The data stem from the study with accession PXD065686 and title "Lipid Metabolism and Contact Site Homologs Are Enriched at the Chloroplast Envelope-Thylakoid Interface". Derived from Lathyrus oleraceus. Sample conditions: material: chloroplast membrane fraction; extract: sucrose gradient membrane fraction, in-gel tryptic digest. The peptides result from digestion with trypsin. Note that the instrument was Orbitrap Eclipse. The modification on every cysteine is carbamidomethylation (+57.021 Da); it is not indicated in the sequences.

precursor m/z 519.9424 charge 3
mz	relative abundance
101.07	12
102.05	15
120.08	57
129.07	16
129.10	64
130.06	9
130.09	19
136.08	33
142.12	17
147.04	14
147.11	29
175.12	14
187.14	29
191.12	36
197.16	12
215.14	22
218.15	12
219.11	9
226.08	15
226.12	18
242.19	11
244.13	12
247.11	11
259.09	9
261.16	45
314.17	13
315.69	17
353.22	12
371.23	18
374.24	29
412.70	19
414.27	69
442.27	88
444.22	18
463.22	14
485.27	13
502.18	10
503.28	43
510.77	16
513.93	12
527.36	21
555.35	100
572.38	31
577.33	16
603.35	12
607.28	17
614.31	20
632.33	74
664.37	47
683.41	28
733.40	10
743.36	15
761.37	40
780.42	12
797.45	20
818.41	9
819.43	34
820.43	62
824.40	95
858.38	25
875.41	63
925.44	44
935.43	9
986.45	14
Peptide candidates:
1. KLEALQNEEELNK, 0.99
Mods: none
Elemental formula: C66H112N18O25
Explained intensity: 50%
Bond coverage: 11 of 12
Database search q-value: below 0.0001
Annotated peaks: 101.07 [Imm-Q], 102.05 [Imm-E], 129.10 [y1-H2O], 130.09 [y1-NH3], 147.11 [y1], 242.19 [b2], 244.13 [y2-NH3], 259.09 [EE internal], 261.16 [y2], 314.17 [LEA internal], 353.22 [b3-H2O], 371.23 [b3], 374.24 [y3], 442.27 [b4], 485.27 [y4-H2O], 502.18 [NEEE internal], 503.28 [y4], 527.36 [a5], 555.35 [b5], 614.31 [y5-H2O], 632.33 [y5], 683.41 [b6], 743.36 [y6-H2O], 761.37 [y6], 780.42 [b7-NH3], 797.45 [b7], 858.38 [y7-NH3], 875.41 [y7], 986.45 [y8-NH3]
Probable second peptide in the scan: LTCSYPGIK [z=2] - 215.14 [b2], 414.27 [y4], 577.33 [y5], 664.37 [y6], 824.40 [y7], 925.44 [y8]